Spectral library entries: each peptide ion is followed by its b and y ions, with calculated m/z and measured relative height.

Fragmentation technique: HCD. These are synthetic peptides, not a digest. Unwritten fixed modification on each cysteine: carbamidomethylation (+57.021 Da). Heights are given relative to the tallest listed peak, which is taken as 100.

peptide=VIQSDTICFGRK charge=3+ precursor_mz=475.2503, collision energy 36
147.113 5 y1
213.160 11 b2
303.214 3 y2
334.171 7 y5(2+)
341.218 1 b3
360.235 18 y3
390.713 6 y6(2+)
441.237 7 y7(2+)
498.750 3 y8(2+)
507.304 34 y4
542.266 8 y9(2+)
543.277 1 b5
606.296 2 y10(2+)
644.325 1 b6
667.334 100 y5
780.419 24 y6
881.466 20 y7
996.493 16 y8
1083.525 21 y9

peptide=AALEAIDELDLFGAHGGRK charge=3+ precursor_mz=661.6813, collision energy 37
143.081 39 b2
147.113 4 y1
256.166 38 b3
277.662 5 y5(2+)
303.214 2 y2
341.691 8 y7(2+)
360.235 8 y3
385.208 22 b4
415.225 12 y8(2+)
417.257 44 y4
456.245 12 b5
471.767 23 y9(2+)
529.281 13 y10(2+)
554.316 42 y5
569.329 1 b6
585.823 19 y11(2+)
625.353 21 y6
650.344 15 y12(2+)
682.374 100 y7
707.857 35 y13(2+)
764.399 16 y14(2+)
799.918 19 y15(2+)
812.404 8 b16(2+)
829.443 85 y8
864.439 8 y16(2+)
926.483 3 b9
942.527 47 y9
1057.554 57 y10
1154.594 2 b11
1170.638 21 y11
1299.680 11 y12
1301.662 3 b12
1414.707 19 y13
1527.791 1 y14

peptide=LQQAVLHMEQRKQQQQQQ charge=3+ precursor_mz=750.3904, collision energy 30
147.076 37 y1
242.150 100 b2
275.135 11 y2
370.208 28 b3
403.194 6 y3
441.246 15 b4
531.252 4 y4
540.314 7 b5
600.316 5 y9(2+)
659.311 7 y5
664.837 3 y10(2+)
730.357 11 y11(2+)
731.901 2 b12(2+)
795.930 3 b13(2+)
798.887 37 y12(2+)
855.429 37 y13(2+)
859.960 9 b14(2+)
904.963 34 y14(2+)
915.464 7 y7
940.481 64 y15(2+)
988.018 32 b16(2+)
1004.511 93 y16(2+)
1052.047 11 b17(2+)
1068.540 6 y17(2+)
1071.565 2 y8
1199.624 3 y9
1328.667 3 y10
1459.707 5 y11
1596.766 2 y12

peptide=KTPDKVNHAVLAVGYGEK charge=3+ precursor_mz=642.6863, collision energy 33
147.113 33 y1
230.150 25 b2
276.155 9 y2
333.177 26 y3
496.270 15 b9(2+)
545.804 12 b10(2+)
553.262 41 y5
572.311 9 y11(2+)
637.864 4 b12(2+)
652.330 34 y6
723.367 38 y7
742.915 14 y14(2+)
800.428 7 y15(2+)
836.451 49 y8
848.954 100 y16(2+)
890.473 9 b17(2+)
899.478 17 y17(2+)
935.520 43 y9
1006.557 20 y10
1143.616 9 y11
1257.659 11 y12

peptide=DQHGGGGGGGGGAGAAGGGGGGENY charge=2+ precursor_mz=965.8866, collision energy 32
182.081 17 y1
244.093 28 b2
296.124 62 y2
381.152 31 b3
425.167 5 y3
438.173 15 b4
447.676 5 b12(2+)
482.188 6 y4
483.195 5 b13(2+)
495.195 22 b5
511.705 17 b14(2+)
539.210 9 y5
547.224 17 b15(2+)
552.216 26 b6
582.742 5 b16(2+)
596.231 17 y6
609.238 26 b7
611.253 10 b17(2+)
639.764 4 b18(2+)
653.253 25 y7
666.259 26 b8
668.275 4 b19(2+)
696.785 4 b20(2+)
710.274 19 y8
723.281 29 b9
725.296 4 b21(2+)
767.295 43 y9
780.302 30 b10
818.328 4 b23(2+)
837.323 32 b11
838.333 31 y10
894.345 39 b12
909.370 5 y11
965.382 73 b13
966.391 28 y12
1022.403 52 b14
1093.441 100 b15
1094.450 31 y14
1164.478 91 b16
1221.499 28 b17
1278.521 20 b18
1335.542 14 b19
1392.564 9 b20
1449.585 4 b21

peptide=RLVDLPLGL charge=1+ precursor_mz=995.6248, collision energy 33
270.192 2 b2
369.261 4 b3
399.260 12 y4
484.288 100 b4
597.372 15 b5
807.509 2 b7
864.530 3 b8

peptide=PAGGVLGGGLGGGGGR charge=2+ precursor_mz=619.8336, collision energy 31
169.097 100 b2
175.119 18 y1
226.119 24 b3
283.140 28 b4
382.208 36 b5
460.226 8 y6
495.293 13 b6
630.332 9 y8
687.353 29 y9
744.375 77 y10
857.459 52 y11
956.527 8 y12
1070.570 22 y14
1141.607 11 y15

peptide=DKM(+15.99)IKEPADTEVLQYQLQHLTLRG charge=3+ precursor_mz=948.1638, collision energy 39
232.140 19 y2
244.129 100 b2
345.224 20 y3
391.165 26 b3
446.272 75 y4
504.249 14 b4
559.356 65 y5
573.279 10 b10(2+)
637.800 14 b11(2+)
696.415 78 y6
761.386 10 b6
824.474 62 y7
937.558 62 y8
1065.616 60 y9
1228.680 66 y10
1274.593 9 b11
1356.738 36 y11
1469.822 11 y12

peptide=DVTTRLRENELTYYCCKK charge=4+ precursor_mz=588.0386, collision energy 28
215.103 6 b2
275.208 5 y2
298.138 6 y4(2+)
379.670 21 y5(2+)
405.542 7 b10(3+)
421.746 1 b7(2+)
435.238 13 y3
461.202 20 y6(2+)
476.920 11 b12(3+)
486.267 3 b8(2+)
511.725 12 y7(2+)
543.289 4 b9(2+)
568.267 4 y8(2+)
573.299 2 b5
595.269 53 y4
607.810 100 b10(2+)
664.352 49 b11(2+)
712.351 6 y16(3+)
714.876 75 b12(2+)
758.332 44 y5
796.407 55 b13(2+)
877.939 8 b14(2+)
921.396 15 y6
957.954 3 b15(2+)
1022.443 7 y7
1037.970 3 b16(2+)